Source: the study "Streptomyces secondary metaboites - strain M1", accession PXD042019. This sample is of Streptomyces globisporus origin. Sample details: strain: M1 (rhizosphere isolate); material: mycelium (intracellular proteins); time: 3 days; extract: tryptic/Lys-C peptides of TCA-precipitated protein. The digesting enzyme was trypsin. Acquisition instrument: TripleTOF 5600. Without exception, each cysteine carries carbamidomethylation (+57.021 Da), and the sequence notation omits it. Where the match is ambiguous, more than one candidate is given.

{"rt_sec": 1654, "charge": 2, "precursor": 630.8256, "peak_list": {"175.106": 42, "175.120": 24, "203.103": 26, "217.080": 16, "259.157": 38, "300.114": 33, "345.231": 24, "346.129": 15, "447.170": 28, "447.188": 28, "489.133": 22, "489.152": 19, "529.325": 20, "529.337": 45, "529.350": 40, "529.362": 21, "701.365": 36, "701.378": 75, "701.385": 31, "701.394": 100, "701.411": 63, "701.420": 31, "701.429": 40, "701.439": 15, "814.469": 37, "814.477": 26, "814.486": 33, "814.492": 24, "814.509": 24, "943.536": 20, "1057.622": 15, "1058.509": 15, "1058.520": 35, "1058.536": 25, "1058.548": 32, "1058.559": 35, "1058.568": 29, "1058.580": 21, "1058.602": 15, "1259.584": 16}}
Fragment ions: y1 +R at 175.120 | y3 +AV at 345.231 | y5 +AL at 529.350 | y7 +GD at 701.394 | y8 +I at 814.477 | y9 +E at 943.536 | y10 +D at 1058.548 | b2 +TT at 203.103 | b4 +DE at 447.170 | b3-H2O at 300.114 | a2 at 175.106
Call: TTDEIGDALAVR 99%
Mods: none
Elemental formula: C52H89N15O21
Calculated monoisotopic mass: 1259.6357 Da
Mass error: +0.7 ppm
Share of listed intensity explained: 32%
Bond coverage: 7 of 11
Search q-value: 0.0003
Residues whose order the peaks leave open: G6-D7, A8-L9, A10-V11